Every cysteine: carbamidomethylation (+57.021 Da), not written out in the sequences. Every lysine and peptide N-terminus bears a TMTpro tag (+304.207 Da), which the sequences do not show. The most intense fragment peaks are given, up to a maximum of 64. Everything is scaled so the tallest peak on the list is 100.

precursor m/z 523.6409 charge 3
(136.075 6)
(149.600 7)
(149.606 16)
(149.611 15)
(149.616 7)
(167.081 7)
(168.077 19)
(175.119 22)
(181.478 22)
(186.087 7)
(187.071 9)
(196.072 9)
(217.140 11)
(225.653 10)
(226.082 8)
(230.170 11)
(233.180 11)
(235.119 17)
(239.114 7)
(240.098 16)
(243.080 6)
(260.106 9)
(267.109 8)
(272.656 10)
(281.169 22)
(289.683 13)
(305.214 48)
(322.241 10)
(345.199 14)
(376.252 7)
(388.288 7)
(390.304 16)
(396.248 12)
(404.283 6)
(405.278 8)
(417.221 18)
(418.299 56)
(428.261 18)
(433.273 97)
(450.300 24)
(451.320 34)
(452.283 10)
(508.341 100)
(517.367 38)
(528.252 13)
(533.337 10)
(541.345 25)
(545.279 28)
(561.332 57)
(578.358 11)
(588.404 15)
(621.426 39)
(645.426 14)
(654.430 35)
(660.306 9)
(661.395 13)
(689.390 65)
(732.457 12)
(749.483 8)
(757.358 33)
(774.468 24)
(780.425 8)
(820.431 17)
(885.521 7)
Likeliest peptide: QQQMQLGK (near certain)
Modifications: only the fixed ones
Formula: C55[13C]14H119N15[15N]4O19S
Theoretical neutral mass: 1567.9001 Da
Bond coverage: 7 of 7
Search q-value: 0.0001
Protein: Histone deacetylase 5 (Hdac5, Q9Z2V6)
Position in protein: 516-523
Organism: Mus musculus
Neutral mass: 1567.901 Da
Order not shown by the fragments: none
Assignments: 305.214 is tag ion; 405.278 is a1; 433.273 is b1; 451.320 is y1; 508.341 is y2; 533.337 is a2; 561.332 is b2; 621.426 is y3; 661.395 is a3; 689.390 is b3; 732.457 is y4-NH3; 749.483 is y4; 820.431 is b4

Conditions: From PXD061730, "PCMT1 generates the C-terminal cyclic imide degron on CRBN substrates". Species listed for the study: Homo sapiens and Mus musculus. Conditions of this sample: run type: fraction series; material: hippocampus; tmt channels: wild type and Crbn knockout mice (4 each); fraction: 14. The proteins were cleaved with trypsin. Spectra from Orbitrap Eclipse, fragmentation method HCD.